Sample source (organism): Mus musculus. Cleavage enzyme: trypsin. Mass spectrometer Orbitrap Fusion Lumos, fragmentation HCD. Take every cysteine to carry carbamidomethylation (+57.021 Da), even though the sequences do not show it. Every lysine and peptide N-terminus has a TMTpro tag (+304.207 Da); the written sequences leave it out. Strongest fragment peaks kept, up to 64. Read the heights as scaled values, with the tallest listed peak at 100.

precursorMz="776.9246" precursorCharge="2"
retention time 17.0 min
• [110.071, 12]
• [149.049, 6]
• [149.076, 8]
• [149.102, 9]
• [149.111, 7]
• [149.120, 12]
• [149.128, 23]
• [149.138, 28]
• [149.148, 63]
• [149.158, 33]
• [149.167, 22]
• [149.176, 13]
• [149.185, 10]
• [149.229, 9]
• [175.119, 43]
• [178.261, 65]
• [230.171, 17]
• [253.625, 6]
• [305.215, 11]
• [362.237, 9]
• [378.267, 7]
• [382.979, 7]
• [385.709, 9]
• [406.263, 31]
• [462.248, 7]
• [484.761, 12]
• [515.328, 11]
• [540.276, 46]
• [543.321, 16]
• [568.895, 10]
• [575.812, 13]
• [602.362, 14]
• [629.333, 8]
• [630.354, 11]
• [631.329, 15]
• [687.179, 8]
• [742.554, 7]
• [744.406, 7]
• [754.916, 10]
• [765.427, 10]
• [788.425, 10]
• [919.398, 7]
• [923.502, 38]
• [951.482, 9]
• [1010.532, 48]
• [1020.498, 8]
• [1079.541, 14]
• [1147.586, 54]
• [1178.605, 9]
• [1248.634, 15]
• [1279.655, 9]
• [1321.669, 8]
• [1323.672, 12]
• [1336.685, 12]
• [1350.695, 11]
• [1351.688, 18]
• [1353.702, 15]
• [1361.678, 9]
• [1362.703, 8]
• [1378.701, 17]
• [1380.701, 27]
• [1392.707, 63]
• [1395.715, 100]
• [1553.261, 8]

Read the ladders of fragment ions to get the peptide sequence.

The 2+ precursor ion, m/z 776.9246, has neutral mass 1551.835 Da.

y-ion ladder, read starting at the C-terminus, from H2O plus a proton (19.018):
y1 175.119: +156.101 = R
y(n) 602.362: +427.243 = a stretch of undetermined residues
y(n) 765.427: +163.065 = Y
y(n) 923.502: +158.075 = a gap that may be A + S, or G + T (this step gives no order)
y(n) 1010.532: +87.030 = S
y(n) 1147.586: +137.054 = H
Difference between MH+ and the last y ion: 405.26 = T with the terminal +304.21

b series | from N-terminus | start H+ (1.007):
b1 406.263: +405.256 = T with the terminal +304.21
b2 543.321: +137.058 = H
b3 630.354: +87.033 = S
b5 788.425: +158.071 = a gap that may be A + S, or G + T (this step gives no order)
b6 951.482: +163.057 = Y
b7 1079.541: +128.059 = Q
b8 1178.605: +99.064 = V
b9 1279.655: +101.050 = T
How far from the last b ion to MH+ minus water? 255.18 = a gap that may be R + V (this step gives no order)

The complement of y 175.119 lies 99.08 from b 1279.655: V

Together the steps give THS[gap 158.071]YQVTVR, with each open stretch written as its mass.

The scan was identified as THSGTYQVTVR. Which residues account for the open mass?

The gap of 158.071 is GT, calculated 158.069.
Its calculated mass is 1551.833 Da, and the precursor gives 1551.835.

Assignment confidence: 99%
Identified fragments: 110.071 is imm. H | 175.119 is y1 | 305.215 is whole tag | 378.267 is a1 | 385.709 is b5-H2O++ | 406.263 is b1 | 462.248 is y8++ | 515.328 is a2 | 540.276 is b7++ | 543.321 is b2 | 602.362 is y5 | 630.354 is b3 | 631.329 is b9-H2O++ | 765.427 is y6 | 788.425 is b5 | 923.502 is y8 | 951.482 is b6 | 1010.532 is y9 | 1079.541 is b7 | 1147.586 is y10 | 1178.605 is b8 | 1279.655 is b9